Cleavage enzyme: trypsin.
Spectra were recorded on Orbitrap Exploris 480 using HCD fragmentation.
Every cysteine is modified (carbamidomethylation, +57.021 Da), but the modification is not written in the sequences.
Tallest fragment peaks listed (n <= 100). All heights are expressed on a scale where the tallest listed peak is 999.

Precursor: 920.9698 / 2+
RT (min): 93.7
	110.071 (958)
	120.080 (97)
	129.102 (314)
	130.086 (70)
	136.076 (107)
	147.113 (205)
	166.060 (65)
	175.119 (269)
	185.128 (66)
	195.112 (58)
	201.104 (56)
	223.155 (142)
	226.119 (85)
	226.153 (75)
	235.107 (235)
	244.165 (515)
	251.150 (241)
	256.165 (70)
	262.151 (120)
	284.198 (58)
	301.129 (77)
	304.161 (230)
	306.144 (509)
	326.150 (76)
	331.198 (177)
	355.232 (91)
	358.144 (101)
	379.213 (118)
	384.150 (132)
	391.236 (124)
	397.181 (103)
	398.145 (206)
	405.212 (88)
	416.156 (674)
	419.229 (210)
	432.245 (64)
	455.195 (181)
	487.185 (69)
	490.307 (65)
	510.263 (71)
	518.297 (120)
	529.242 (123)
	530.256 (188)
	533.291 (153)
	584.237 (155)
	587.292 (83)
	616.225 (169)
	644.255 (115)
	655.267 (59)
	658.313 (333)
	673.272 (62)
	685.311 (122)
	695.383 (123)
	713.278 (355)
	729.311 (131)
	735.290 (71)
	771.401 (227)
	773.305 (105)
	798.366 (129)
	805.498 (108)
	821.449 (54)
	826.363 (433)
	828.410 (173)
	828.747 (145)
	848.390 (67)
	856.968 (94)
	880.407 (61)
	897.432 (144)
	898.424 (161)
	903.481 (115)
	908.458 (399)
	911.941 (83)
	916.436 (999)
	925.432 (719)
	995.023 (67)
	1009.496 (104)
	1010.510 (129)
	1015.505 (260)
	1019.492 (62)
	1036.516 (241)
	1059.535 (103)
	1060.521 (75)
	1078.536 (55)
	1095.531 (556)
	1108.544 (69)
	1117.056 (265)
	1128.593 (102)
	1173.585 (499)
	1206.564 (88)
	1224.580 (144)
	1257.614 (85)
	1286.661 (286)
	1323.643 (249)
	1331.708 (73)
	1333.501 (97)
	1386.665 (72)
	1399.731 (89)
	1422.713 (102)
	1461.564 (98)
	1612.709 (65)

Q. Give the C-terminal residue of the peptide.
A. Lysine, K.

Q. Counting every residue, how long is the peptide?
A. Residues: 17.

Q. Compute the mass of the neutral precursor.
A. 1839.925 Da, from (m/z − 1.00728) × 2.

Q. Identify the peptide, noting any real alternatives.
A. YAALVVEPTSDGNYITK, near certain

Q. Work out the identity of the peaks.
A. y1-H2O = 129.102 | y1-NH3 = 130.086 | immonium Y = 136.076 | y1 = 147.113 | b2 = 235.107 | b3 = 306.144 | a4 = 391.236 | b4 = 419.229 | b5 = 518.297 | y8-NH3 = 880.407 | y8 = 897.432 | y10 = 1095.531 | y11-H2O = 1206.564 | y11 = 1224.580 | y12 = 1323.643 | y13 = 1422.713